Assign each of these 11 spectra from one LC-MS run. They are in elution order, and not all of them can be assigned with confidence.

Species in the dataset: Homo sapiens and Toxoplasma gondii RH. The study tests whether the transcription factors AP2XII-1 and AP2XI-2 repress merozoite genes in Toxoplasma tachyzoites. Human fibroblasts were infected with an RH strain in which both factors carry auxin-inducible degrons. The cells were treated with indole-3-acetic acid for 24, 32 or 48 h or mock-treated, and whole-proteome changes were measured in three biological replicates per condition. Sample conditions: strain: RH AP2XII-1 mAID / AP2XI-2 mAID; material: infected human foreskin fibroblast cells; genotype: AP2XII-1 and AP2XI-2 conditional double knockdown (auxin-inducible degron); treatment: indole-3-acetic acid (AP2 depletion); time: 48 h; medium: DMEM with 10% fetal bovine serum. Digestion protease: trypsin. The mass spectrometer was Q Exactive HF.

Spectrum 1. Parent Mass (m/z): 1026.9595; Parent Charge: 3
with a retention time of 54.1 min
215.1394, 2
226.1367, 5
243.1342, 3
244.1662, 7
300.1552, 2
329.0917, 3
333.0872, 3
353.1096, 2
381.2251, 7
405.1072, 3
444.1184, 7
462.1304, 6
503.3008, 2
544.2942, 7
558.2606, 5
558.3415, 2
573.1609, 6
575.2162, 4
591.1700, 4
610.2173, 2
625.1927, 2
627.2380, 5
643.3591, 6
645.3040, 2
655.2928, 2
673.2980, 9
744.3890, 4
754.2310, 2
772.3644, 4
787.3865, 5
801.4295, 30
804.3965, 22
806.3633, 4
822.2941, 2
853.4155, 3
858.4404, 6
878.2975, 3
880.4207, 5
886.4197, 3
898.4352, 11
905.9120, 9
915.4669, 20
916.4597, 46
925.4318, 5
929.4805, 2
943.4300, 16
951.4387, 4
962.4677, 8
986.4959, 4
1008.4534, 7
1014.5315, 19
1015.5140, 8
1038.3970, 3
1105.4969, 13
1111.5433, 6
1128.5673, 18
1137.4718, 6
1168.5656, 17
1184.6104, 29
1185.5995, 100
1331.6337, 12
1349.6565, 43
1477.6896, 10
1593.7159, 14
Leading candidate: no reliable match
Measured neutral mass: 3077.857 Da
Some peaks fit a peptide that may have been co-isolated: IEGC(+57.02)DEYGNVNGTVYHPK, 2+, precursor 1026.46. Ions: b2 243.1342, y2 244.1662, b3 300.1552, y3 381.2251, b5 575.2162, y5 643.3591, y7 801.4295, y8 915.4669, y9 1014.5315, y11 1185.5995

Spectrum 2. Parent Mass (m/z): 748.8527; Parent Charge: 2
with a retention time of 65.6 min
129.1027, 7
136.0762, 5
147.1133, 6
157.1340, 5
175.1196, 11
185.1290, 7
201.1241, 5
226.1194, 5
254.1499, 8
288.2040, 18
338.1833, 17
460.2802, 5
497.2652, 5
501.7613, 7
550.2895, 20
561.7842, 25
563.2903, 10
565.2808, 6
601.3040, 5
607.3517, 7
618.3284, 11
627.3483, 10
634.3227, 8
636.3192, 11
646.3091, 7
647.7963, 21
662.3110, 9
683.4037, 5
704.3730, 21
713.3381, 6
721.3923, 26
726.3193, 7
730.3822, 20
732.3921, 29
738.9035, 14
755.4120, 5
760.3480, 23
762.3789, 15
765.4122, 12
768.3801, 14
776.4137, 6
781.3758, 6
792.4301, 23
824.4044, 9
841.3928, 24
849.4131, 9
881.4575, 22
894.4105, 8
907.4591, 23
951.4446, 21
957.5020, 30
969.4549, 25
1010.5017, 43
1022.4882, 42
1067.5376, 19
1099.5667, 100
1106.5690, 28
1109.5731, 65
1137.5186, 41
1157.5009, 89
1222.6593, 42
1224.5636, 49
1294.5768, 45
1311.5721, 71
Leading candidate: unknown
Measured neutral mass: 1495.691 Da

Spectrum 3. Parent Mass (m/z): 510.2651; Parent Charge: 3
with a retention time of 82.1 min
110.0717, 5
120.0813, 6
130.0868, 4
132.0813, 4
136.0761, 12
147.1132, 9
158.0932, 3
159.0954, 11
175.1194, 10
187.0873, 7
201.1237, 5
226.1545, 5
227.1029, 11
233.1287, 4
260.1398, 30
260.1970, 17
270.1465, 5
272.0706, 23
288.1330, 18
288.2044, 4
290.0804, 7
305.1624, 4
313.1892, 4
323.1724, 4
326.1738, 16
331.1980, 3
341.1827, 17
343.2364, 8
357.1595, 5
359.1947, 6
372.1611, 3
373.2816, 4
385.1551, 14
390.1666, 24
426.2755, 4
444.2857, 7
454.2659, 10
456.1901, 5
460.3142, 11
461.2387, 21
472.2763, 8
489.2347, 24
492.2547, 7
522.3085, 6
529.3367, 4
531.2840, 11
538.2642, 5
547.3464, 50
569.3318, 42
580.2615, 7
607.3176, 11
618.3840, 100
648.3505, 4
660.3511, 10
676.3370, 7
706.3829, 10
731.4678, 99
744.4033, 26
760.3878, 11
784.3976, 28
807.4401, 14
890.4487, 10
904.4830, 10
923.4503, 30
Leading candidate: unknown
Measured neutral mass: 1527.773 Da
Some peaks fit a peptide that may have been co-isolated: EC(+57.02)LASSILK, 2+, precursor 510.78. Ions: y1 147.1132, y2 260.1970, b2 290.0804, y3 373.2816, y4 460.3142, y5 547.3464, y6 618.3840, y7 731.4678

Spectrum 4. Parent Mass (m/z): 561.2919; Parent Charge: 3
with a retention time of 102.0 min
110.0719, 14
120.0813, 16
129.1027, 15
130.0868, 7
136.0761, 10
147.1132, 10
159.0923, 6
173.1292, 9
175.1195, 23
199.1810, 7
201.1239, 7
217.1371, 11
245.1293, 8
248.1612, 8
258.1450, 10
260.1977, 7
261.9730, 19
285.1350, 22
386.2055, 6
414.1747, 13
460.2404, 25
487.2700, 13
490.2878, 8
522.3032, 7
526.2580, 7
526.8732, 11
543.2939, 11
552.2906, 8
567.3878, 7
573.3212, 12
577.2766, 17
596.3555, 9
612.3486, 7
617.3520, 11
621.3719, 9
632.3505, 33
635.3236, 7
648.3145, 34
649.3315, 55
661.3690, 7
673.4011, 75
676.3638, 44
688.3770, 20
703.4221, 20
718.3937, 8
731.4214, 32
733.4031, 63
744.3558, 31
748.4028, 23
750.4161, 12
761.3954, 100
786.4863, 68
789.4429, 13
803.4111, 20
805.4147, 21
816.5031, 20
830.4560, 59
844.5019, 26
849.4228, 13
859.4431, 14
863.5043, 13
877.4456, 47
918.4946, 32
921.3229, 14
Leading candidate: KELTYQNTDLSEIK (prob. 25%)
Measured neutral mass: 1680.854 Da
Fragment annotation: {"147.1132": "y1", "260.1977": "y2", "460.2404": "y8++", "258.1450": "b2", "877.4456": "b7", "129.1027": "y1-H2O", "130.0868": "y1-NH3", "136.0761": "Imm-Y"}

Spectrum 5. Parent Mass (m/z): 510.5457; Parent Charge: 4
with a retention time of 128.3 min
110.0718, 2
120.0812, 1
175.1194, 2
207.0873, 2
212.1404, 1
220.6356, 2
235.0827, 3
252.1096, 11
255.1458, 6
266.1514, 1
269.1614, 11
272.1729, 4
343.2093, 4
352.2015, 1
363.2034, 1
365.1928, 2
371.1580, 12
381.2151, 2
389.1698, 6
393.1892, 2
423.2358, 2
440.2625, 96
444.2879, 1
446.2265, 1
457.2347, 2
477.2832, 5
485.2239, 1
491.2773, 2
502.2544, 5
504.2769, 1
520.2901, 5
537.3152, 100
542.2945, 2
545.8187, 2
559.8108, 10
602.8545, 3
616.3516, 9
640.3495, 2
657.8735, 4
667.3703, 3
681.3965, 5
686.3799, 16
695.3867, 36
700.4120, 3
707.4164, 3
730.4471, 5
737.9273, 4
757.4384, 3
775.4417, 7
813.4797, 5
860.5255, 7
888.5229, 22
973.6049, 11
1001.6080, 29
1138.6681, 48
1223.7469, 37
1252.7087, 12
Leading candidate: unknown
Measured neutral mass: 2038.154 Da

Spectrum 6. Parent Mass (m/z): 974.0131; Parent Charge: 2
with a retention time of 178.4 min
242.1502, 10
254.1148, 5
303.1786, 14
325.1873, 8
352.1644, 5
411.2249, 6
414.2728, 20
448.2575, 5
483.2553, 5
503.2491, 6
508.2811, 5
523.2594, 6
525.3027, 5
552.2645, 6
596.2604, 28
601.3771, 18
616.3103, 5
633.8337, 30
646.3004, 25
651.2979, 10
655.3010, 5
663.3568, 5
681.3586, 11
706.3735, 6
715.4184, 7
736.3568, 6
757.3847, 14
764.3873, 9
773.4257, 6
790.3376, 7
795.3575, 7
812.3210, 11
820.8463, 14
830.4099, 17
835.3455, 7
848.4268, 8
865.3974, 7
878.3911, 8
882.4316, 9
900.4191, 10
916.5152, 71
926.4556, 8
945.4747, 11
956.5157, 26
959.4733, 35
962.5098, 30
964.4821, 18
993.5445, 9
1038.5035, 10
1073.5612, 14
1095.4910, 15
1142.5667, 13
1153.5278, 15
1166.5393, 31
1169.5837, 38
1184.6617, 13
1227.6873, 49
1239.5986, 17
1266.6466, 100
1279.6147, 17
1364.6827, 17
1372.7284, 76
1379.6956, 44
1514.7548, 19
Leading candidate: VPAGSATPQGEGGKGPRGAPR (prob. 40%)
Measured neutral mass: 1946.012 Da
Fragment annotation: {"1266.6466": "y13", "633.8337": "y13++", "325.1873": "b4", "483.2553": "b6", "681.3586": "b8", "663.3568": "b8-H2O", "848.4268": "b10-H2O"}

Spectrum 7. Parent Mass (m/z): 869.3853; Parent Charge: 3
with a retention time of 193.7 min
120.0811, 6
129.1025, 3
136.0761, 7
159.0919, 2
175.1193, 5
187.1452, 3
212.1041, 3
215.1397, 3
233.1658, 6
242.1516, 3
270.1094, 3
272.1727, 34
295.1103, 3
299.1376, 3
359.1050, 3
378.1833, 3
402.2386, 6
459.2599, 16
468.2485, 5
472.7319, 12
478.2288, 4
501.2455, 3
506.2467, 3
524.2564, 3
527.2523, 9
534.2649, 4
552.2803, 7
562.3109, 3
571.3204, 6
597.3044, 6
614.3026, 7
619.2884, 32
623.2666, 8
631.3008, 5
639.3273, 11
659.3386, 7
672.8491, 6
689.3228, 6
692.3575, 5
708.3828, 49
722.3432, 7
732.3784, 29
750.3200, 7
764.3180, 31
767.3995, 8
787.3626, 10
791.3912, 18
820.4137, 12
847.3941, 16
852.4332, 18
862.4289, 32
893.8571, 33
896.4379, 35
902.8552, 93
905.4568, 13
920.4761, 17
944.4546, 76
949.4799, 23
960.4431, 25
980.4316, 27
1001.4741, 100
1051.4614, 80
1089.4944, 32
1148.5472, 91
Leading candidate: unknown
Measured neutral mass: 2605.134 Da

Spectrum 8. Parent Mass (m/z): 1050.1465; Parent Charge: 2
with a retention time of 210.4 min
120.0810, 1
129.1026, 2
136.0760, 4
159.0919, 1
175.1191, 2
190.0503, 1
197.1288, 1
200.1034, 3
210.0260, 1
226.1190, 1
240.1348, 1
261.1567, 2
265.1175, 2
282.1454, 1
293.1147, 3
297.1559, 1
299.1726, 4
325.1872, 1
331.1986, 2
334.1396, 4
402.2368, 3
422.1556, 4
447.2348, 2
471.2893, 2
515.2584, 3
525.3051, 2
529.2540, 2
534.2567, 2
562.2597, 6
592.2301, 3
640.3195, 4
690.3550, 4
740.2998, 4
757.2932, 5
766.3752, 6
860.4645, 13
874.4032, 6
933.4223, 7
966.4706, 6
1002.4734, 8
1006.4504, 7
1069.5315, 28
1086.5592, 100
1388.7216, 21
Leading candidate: no reliable match
Measured neutral mass: 2098.278 Da

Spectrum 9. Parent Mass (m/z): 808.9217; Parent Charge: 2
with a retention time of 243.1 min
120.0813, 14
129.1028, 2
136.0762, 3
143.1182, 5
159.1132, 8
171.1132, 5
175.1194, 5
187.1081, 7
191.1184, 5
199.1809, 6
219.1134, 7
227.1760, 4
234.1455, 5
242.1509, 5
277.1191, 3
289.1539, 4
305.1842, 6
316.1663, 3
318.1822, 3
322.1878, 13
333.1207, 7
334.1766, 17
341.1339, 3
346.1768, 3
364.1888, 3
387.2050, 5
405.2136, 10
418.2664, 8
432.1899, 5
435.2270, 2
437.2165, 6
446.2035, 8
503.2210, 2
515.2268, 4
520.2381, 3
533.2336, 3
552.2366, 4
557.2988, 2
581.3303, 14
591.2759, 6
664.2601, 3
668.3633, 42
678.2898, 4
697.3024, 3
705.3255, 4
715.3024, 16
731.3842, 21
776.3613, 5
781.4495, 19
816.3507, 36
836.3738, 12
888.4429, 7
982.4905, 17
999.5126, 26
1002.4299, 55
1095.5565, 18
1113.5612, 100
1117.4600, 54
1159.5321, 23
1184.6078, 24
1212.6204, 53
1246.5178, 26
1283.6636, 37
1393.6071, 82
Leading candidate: VSFADSFGFNLVSVK (prob. 35%)
Measured neutral mass: 1615.829 Da
Fragment annotation: {"1212.6204": "y11", "1283.6636": "y12", "187.1081": "b2", "334.1766": "b3", "405.2136": "b4", "520.2381": "b5", "129.1028": "y1-H2O", "316.1663": "b3-H2O", "387.2050": "b4-H2O", "159.1132": "a2", "120.0813": "Imm-F"}

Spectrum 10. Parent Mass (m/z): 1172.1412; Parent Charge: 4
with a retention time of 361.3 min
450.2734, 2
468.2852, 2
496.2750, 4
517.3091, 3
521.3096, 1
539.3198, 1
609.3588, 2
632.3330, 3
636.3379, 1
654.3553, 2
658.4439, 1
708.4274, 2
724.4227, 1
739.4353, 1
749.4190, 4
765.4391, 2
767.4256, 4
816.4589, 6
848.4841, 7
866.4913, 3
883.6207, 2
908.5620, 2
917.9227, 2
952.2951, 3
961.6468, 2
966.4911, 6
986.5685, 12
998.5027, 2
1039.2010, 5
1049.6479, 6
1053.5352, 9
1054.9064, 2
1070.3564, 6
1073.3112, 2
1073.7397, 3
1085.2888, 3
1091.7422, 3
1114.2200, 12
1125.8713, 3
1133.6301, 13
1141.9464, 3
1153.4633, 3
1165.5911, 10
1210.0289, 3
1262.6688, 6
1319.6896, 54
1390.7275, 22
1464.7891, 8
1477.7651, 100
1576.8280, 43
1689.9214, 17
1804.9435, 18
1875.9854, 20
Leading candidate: no reliable match
Measured neutral mass: 4684.536 Da
Some peaks fit a peptide that may have been co-isolated: GTPLVADLVSAGEFGLALDTLQR, 2+, precursor 1172.14. Ions: b5 468.2852, y4 517.3091, b6 539.3198, y5 632.3330, b8 767.4256, y7 816.4589, y9 986.5685, y10 1133.6301, y11 1262.6688, y12 1319.6896, y13 1390.7275, y14 1477.7651, y15 1576.8280, y16 1689.9214, y17 1804.9435, y18 1875.9854

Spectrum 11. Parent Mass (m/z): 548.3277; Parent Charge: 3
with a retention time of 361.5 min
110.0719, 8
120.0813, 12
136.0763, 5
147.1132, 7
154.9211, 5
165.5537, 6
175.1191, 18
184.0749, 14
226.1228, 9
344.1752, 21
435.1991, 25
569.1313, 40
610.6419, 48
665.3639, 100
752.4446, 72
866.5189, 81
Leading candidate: HTELLALLDLLVHR (prob. 60%)
Measured neutral mass: 1641.961 Da
Fragment annotation: {"175.1191": "y1", "752.4446": "y6", "665.3639": "b6", "110.0719": "Imm-H"}